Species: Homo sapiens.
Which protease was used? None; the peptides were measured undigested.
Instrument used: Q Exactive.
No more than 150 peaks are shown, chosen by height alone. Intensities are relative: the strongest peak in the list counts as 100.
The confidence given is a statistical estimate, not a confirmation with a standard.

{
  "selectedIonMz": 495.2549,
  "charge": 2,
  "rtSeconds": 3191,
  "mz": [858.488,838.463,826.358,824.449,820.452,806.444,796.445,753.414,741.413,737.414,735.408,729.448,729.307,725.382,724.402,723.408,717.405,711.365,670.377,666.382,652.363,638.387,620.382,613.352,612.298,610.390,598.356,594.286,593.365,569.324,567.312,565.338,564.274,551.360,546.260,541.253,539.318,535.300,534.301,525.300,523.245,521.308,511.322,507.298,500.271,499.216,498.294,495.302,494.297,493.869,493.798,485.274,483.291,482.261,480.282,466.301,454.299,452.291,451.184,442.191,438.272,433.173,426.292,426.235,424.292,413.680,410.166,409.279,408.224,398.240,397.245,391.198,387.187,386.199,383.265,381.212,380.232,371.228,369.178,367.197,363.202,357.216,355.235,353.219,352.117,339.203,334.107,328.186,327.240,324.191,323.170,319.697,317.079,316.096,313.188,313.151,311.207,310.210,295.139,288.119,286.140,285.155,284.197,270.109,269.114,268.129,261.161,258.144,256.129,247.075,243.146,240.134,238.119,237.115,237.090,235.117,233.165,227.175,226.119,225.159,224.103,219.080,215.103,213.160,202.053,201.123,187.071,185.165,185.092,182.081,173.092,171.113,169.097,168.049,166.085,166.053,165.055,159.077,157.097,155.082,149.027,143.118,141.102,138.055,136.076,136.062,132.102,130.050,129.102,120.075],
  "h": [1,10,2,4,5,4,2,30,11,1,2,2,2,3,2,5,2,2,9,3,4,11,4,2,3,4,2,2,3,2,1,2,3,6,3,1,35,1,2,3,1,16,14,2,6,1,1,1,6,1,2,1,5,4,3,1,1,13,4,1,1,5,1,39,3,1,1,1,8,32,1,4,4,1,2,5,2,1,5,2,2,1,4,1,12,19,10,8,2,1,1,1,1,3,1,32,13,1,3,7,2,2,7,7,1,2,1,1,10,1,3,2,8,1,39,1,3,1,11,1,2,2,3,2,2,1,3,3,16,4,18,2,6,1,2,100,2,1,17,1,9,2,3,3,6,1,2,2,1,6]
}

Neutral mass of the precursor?
988.495 Da, the result of (m/z minus 1.00728) times 2.

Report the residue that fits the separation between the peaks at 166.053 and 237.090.
The interval measures 71.037 and matches alanine (A), residue mass 71.037.

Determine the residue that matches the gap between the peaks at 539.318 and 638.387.
A residue mass of 99.068, that of valine (V), matches the observed gap of 99.069.

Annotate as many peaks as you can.
PA-CO internal (141.10); GI-CO internal (143.12); a2 (157.10); DA-CO internal (159.08); y1 (166.05); PA internal (169.10); GI internal (171.11); y2-CH4SO (173.09); b2 (185.09); LV-CO internal (185.17); DA internal (187.07); LV internal (213.16); VD internal (215.10); y2-H2O (219.08); PAG internal (226.12); IL internal (227.18); y2 (237.09); b3-H2O (238.12); b3 (256.13); GIL internal (284.20); a4 (285.16); VDA internal (286.14); y3-CH4SO (288.12); b4-H2O (295.14); b4 (313.15); LVD internal (328.19); y3-H2O (334.11); PAGI internal (339.20); y3 (352.12); AGIL internal (355.24); GILV internal (383.27); y4-CH4SO (387.19); a5 (398.24); b5-H2O (408.22); b5 (426.24); y4-H2O (433.17); y4 (451.18); y5-CH4SO (500.27); a6 (511.32); b6-H2O (521.31); b6 (539.32); y5-H2O (546.26); y5 (564.27); a7 (610.39); y6-CH4SO (613.35); b7-H2O (620.38); b7 (638.39); y7-CH4SO (670.38); b8-H2O (735.41); y8-CH4SO (741.41); b8 (753.41); b9-H2O (806.44); b9 (824.45); y9-CH4SO (838.46)

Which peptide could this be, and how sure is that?
SPAGILVDAM(+15.99) - confident

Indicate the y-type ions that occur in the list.
y1, y2, y3, y4 and y5.

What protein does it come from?
Signal transducer and activator of transcription 5A (STAT5A, P42229), residues 128 to 137.